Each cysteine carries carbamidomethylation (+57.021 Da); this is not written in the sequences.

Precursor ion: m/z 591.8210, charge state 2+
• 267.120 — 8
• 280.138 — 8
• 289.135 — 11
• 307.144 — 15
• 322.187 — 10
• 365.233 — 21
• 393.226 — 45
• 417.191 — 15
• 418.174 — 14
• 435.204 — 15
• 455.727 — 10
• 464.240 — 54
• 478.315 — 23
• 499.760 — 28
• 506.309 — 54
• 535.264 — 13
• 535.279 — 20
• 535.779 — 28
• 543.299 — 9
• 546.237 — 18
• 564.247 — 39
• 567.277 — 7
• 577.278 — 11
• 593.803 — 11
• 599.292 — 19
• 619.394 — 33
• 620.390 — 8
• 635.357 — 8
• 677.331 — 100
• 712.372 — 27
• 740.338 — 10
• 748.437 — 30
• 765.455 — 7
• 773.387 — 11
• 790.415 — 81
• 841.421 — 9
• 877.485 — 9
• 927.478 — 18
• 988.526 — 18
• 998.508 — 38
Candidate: LAAHLIEQCK
Confidence in the match: very high, 99%
Not ruled out: n/a
Modifications: only the fixed ones
Monoisotopic mass: 1181.6227 Da
Error: +4.0 ppm
Bonds covered: 8 of 9
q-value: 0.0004
Labelled peaks:
• 267.120 — 8 ?
• 280.138 — 8 ?
• 289.135 — 11 y2-H2O
• 307.144 — 15 y2
• 322.187 — 10 AHL internal
• 365.233 — 21 a4
• 393.226 — 45 b4
• 417.191 — 15 y3-H2O
• 418.174 — 14 y3-NH3
• 435.204 — 15 y3
• 455.727 — 10 y7-NH3++
• 464.240 — 54 y7++
• 478.315 — 23 a5
• 499.760 — 28 y8++
• 506.309 — 54 b5
• 535.264 — 13 ?
• 535.279 — 20 y9++
• 535.779 — 28 ?
• 543.299 — 9 ?
• 546.237 — 18 y4-H2O
• 564.247 — 39 y4
• 567.277 — 7 ?
• 577.278 — 11 ?
• 593.803 — 11 ?
• 599.292 — 19 ?
• 619.394 — 33 b6
• 620.390 — 8 ?
• 635.357 — 8 ?
• 677.331 — 100 y5
• 712.372 — 27 ?
• 740.338 — 10 ?
• 748.437 — 30 b7
• 765.455 — 7 ?
• 773.387 — 11 y6-NH3
• 790.415 — 81 y6
• 841.421 — 9 ?
• 877.485 — 9 ?
• 927.478 — 18 y7
• 988.526 — 18 ?
• 998.508 — 38 y8

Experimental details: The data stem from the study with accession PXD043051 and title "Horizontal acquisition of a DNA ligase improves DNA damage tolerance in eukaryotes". Species: Adineta vaga. Recorded for this sample: material: whole animal soluble protein extract. Digestion protease: trypsin. The mass spectrometer was timsTOF Pro.